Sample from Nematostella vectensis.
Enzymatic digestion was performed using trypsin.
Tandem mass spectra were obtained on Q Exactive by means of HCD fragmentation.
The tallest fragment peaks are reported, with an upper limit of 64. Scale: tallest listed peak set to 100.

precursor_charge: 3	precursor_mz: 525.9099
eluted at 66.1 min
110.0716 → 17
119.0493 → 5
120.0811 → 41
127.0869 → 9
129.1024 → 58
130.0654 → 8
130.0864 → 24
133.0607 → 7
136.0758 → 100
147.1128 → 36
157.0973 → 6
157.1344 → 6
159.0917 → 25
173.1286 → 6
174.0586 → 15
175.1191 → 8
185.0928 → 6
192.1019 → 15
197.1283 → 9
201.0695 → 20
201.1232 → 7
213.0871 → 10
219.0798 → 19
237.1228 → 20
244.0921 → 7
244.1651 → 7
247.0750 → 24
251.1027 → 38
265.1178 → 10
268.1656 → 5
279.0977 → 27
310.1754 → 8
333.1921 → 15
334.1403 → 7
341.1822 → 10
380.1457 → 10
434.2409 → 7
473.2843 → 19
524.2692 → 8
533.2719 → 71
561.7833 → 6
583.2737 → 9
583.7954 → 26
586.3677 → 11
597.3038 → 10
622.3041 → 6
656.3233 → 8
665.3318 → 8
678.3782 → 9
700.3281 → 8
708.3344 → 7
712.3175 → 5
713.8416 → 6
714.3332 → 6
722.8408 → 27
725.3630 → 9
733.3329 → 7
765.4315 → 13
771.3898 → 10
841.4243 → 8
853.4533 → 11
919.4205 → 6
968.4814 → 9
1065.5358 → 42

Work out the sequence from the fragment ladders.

At charge 3+, a precursor m/z of 525.9099 gives a neutral mass of 1574.708 Da.

The y series is read from the C-terminus and starts from water plus a proton (19.018):
y1 147.1128: +128.0950 = K
y2 333.1921: +186.0793 = W
y3 434.2409: +101.0488 = T
y4 597.3038: +163.0629 = Y
y5 725.3630: +128.0592 = Q
y6 853.4533: +128.0903 = K
y7 968.4814: +115.0281 = D
y8 1065.5358: +97.0544 = P
Beyond the last y ion, up to the whole peptide (MH+): 510.18 = unidentified residues

Together the steps give (510.18 Da)PDKQYTWK, with each open stretch written as its mass.

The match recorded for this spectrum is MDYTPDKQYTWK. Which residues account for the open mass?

- MDYT: calculated 510.178, observed 510.18
Whole peptide: calculated 1574.708 Da, measured 1574.708.

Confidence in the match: 0.99
Peak labels: Imm-Y at 136.0758; y8++ at 533.2719; y1-H2O at 129.1024; y8 at 1065.5358; internal DY-CO at 251.1027; y1 at 147.1128; internal DY at 279.0977; y11++ at 722.8408; y9++ at 583.7954; Imm-W at 159.0917; y1-NH3 at 130.0864; b2 at 247.0750; internal YT-CO at 237.1228; a2 at 219.0798; y2 at 333.1921; y6 at 853.4533; internal YT at 265.1178; y4 at 597.3038; internal DYT at 380.1457; internal PDK at 341.1822; internal PD at 213.0871; y5 at 725.3630; y7 at 968.4814; y10++ at 665.3318; y10-H2O++ at 656.3233; y8-H2O++ at 524.2692; y5-NH3 at 708.3344; y3 at 434.2409; internal PD-CO at 185.0928; y11-H2O++ at 713.8416; y11-NH3++ at 714.3332